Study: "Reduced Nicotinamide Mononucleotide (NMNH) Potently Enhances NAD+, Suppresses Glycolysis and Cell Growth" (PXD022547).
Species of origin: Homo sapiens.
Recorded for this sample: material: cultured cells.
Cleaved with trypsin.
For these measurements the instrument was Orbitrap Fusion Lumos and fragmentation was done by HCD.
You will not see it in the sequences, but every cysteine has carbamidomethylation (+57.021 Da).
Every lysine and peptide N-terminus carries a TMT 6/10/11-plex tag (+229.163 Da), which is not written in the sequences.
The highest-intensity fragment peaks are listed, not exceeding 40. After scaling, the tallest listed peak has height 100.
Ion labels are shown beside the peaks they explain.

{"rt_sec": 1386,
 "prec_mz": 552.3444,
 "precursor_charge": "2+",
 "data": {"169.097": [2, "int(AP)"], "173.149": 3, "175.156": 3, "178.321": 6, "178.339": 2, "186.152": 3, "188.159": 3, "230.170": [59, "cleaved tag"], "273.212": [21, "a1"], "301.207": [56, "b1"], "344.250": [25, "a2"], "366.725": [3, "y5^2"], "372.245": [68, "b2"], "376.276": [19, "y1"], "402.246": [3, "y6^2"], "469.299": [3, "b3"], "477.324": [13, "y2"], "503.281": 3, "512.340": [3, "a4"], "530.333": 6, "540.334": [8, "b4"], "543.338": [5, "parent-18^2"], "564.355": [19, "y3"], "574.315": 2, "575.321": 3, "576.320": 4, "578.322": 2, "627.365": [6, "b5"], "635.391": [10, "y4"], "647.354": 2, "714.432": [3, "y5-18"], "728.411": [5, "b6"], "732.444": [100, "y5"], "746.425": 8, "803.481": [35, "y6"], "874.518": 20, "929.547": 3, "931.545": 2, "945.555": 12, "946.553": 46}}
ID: AAPASTK - 99%
Elemental formula: C43[13C]8H88N10[15N]2O14; Monoisotopic mass: 1102.6752 Da; Matched intensity: 78%; Bond coverage: 6 of 6; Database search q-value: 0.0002; Neutral mass: 1102.674 Da; Residues whose order the peaks leave open: none